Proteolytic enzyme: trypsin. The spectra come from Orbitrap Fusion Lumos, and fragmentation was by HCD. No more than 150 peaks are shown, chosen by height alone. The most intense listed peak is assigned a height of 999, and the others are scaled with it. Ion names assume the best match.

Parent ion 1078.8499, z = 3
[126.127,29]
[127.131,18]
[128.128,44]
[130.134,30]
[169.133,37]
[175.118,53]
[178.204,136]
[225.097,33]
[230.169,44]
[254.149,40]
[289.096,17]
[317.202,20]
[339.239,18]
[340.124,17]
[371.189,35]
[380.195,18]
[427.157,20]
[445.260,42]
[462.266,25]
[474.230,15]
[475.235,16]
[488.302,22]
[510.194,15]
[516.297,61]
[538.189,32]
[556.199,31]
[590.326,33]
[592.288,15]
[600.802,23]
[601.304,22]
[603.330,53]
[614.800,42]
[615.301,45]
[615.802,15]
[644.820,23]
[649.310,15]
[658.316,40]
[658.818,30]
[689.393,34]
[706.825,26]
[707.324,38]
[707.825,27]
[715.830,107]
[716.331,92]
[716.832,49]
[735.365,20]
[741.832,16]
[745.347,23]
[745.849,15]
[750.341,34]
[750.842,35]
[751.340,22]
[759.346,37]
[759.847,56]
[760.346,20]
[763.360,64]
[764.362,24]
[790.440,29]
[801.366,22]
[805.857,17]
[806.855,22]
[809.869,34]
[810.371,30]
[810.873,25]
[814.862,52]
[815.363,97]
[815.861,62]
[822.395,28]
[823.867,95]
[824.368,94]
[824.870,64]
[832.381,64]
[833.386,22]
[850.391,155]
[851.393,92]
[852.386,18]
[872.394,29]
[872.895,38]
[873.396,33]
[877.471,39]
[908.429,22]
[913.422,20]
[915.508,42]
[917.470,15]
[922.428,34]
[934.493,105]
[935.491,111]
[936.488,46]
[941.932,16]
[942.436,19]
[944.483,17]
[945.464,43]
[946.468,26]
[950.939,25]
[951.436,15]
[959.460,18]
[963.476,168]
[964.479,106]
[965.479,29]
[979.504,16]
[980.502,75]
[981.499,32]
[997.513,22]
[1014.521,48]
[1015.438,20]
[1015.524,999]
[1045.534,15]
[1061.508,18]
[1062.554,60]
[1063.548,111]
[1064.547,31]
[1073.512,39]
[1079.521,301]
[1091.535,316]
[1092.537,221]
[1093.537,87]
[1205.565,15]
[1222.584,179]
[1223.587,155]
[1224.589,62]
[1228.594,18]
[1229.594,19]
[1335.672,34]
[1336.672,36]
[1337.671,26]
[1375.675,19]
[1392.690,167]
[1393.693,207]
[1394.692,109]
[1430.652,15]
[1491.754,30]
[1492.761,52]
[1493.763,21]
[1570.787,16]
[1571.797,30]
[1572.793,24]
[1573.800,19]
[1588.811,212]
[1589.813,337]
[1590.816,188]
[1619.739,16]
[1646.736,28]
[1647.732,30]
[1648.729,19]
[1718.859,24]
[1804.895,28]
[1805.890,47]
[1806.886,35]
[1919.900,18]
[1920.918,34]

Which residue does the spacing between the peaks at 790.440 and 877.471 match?
Observed 87.031, residue mass 87.032, matched to serine (S).

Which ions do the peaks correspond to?
175.118 (y1), 462.266 (y4), 590.326 (y5), 689.393 (y6), 790.440 (y7), 877.471 (y8), 934.493 (y9), 1062.554 (y10), 1222.584 (y11), 1335.672 (y12), 1392.690 (y13), 1491.754 (y14), 1588.811 (y15), 1804.895 (y17), 1919.900 (y18), 317.202 (b1), 445.260 (b2), 516.297 (b3), 603.330 (b4), 763.360 (b5), 850.391 (b6), 963.476 (b7), 1091.535 (b8), 1228.594 (b9), 614.800 (b9^2), 658.316 (b10^2), 1430.652 (b11), 715.830 (b11^2), 759.346 (b12^2), 1646.736 (b13), 823.867 (b13^2), 872.394 (b14^2), 917.470 (y9-NH3), 1045.534 (y10-NH3), 1205.565 (y11-NH3), 1375.675 (y13-NH3), 1570.787 (y15-H2O), 1571.797 (y15-NH3), 745.347 (b5-H2O), 832.381 (b6-H2O), 945.464 (b7-H2O), 649.310 (b10-H2O^2), 706.825 (b11-H2O^2), 750.341 (b12-H2O^2), 814.862 (b13-H2O^2), 913.422 (b15-NH3^2), 941.932 (b16-NH3^2), 488.302 (a3), 735.365 (a5), 822.395 (a6), 225.097 (internal-HS), 254.149 (internal-PVG), 289.096 (internal-C(+57.02)Q), 340.124 (internal-HSD), 427.157 (internal-HSDS), 230.169 (whole tag), 126.127 (reporter ion), 127.131 (reporter ion), 128.128 (reporter ion), 130.134 (reporter ion), 615.301 (b9^2 iso1), 615.802 (b9^2 iso2), 658.818 (b10^2 iso1), 707.324 (b11-H2O^2 iso1), 707.825 (b11-H2O^2 iso2), 716.331 (b11^2 iso1), 716.832 (b11^2 iso2), 750.842 (b12-H2O^2 iso1), 751.340 (b12-H2O^2 iso2), 759.847 (b12^2 iso1), 760.346 (b12^2 iso2), 764.362 (b5 iso1), 815.363 (b13-H2O^2 iso1), 815.861 (b13-H2O^2 iso2), 824.368 (b13^2 iso1), 824.870 (b13^2 iso2), 833.386 (b6-H2O iso1), 851.393 (b6 iso1), 872.895 (b14^2 iso1), 873.396 (b14^2 iso2), 935.491 (y9 iso1), 936.488 (y9 iso2), 942.436 (b16-NH3^2 iso1), 946.468 (b7-H2O iso1), 964.479 (b7 iso1), 965.479 (b7 iso2), 1092.537 (b8 iso1), 1093.537 (b8 iso2), 1223.587 (y11 iso1), 1224.589 (y11 iso2), 1229.594 (b9 iso1), 1336.672 (y12 iso1), 1337.671 (y12 iso2), 1393.693 (y13 iso1), 1394.692 (y13 iso2), 1492.761 (y14 iso1), 1493.763 (y14 iso2), 1572.793 (y15-NH3 iso1), 1573.800 (y15-NH3 iso2), 1589.813 (y15 iso1), 1590.816 (y15 iso2), 1647.732 (b13 iso1), 1648.729 (b13 iso2), 1805.890 (y17 iso1), 1806.886 (y17 iso2), 1920.918 (y18 iso1)

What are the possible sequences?
(+229.16)-SQASC(+57.02)SLQHSDSEPVGIC(+57.02)QGSTVQSSLR - 99%

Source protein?
Fetuin-B (Fetub, Q9QXC1), residues 220 to 247.

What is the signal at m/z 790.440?
m/z 790.440 represents y7, namely the last 7 residues (TVQSSLR), charge 1+.

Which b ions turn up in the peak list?
b1, b2, b3, b4, b5, b6, b7, b8, b9, b10, b11, b12, b13 and b14.